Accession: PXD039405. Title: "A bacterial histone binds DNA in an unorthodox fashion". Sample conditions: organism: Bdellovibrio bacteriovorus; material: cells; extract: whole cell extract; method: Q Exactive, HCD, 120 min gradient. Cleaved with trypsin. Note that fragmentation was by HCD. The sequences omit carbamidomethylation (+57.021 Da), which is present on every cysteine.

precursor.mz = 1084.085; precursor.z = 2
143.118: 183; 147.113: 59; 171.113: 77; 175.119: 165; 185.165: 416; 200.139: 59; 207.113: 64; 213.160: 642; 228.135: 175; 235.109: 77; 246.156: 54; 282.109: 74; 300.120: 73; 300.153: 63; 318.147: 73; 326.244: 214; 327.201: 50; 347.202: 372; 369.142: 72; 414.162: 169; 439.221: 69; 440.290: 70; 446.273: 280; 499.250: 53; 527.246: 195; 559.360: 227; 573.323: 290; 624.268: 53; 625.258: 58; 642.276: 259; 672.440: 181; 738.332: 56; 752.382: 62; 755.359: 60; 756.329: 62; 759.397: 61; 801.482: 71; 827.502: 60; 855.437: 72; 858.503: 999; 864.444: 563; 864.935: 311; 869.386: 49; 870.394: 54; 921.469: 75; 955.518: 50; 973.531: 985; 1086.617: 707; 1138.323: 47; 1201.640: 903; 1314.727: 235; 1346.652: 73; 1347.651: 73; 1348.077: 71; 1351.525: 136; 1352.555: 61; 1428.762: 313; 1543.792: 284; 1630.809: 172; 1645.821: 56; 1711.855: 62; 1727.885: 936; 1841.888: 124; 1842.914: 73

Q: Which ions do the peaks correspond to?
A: 175.119 (y1 +R); 246.156 (y2 +A); 347.202 (y3 +T); 446.273 (y4 +V); 559.360 (y5 +L); 672.440 (y6 +I); 801.482 (y7 +E); 858.503 (y8 +G); 973.531 (y9 +N(deam)); 1086.617 (y10 +L); 1201.640 (y11 +D); 1314.727 (y12 +L); 1428.762 (y13 +N); 1543.792 (y14 +D); 1727.885 (y16 +PS); 864.444 (y16^2); 921.469 (y17^2 +N); 213.160 (b2 +VI); 326.244 (b3 +I); 440.290 (b4 +N); 955.518 (y9-H2O); 855.437 (y16-H2O^2); 185.165 (a2); 200.139 (int. IN-CO); 228.135 (int. IN); 282.109 (int. PSD-H2O); 300.120 (int. PSD); 300.153 (int. GEI); 414.162 (int. NPSD); 527.246 (int. PSDNL); 642.276 (int. PSDNLD)

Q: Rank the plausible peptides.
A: VIINPSDNLDLN(deam)GEILVTAR (0.99)

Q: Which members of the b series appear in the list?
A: b2, b3 and b4.

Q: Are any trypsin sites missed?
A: No site was missed.

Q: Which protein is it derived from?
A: Phosphoenolpyruvate synthase (B9G79_03615, A0A1Z3N5G4, Bdellovibrio bacteriovorus), residues 807 to 826.

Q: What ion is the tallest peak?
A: The ion at m/z 858.503 is y8, corresponding to the last 8 residues (GEILVTAR), charge 1+.